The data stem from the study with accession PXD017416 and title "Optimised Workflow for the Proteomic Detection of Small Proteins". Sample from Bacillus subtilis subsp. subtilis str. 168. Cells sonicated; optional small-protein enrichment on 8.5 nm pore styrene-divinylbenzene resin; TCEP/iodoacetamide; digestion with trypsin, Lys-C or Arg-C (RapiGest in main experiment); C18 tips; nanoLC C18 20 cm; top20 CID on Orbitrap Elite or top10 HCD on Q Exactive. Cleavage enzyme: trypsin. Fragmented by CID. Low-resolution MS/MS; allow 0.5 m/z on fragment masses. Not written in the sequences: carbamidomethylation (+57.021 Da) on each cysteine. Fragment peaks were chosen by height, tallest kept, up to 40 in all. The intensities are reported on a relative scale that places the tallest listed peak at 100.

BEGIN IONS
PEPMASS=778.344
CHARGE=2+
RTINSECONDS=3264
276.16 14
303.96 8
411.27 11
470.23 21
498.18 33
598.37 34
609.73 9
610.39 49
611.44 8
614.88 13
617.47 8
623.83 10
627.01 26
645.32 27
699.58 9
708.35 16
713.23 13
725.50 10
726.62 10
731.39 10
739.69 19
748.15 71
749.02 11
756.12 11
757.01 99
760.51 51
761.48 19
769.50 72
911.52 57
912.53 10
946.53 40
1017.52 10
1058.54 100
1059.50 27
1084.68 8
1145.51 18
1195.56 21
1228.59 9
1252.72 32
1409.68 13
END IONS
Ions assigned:
  411.27 y_3
  610.39 y_5
  725.50 y_6
  911.52 y_8
  1058.54 y_9
  1195.56 y_10
  598.37 y_10++
  1252.72 y_11
  627.01 y_11++
  498.18 b_4
  645.32 b_5
  946.53 b_8
  1017.52 b_9
  1145.51 b_10
  623.83 b_11++
  1409.68 b_12
  699.58 y_12-H2O++
  1228.59 b_11-H2O
  276.16 a_2
  470.23 a_4
  617.47 a_5
  708.35 y_6-NH3 or y_12++
  769.50 p-H2O++
  611.44 y_5 iso1
  912.53 y_8 iso1
  1059.50 y_9 iso1
Top hit: [+26.0157]-NYGHFEGDAQTYK
Reliability: fairly confident, 90%
Modified residues: an acetaldehyde adduct on the N-terminus | Calculated mass: 1554.6739 Da | Matched intensity: 66% | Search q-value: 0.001 | Protein's organism: Bacillus subtilis | Precursor neutral mass: 1554.673 Da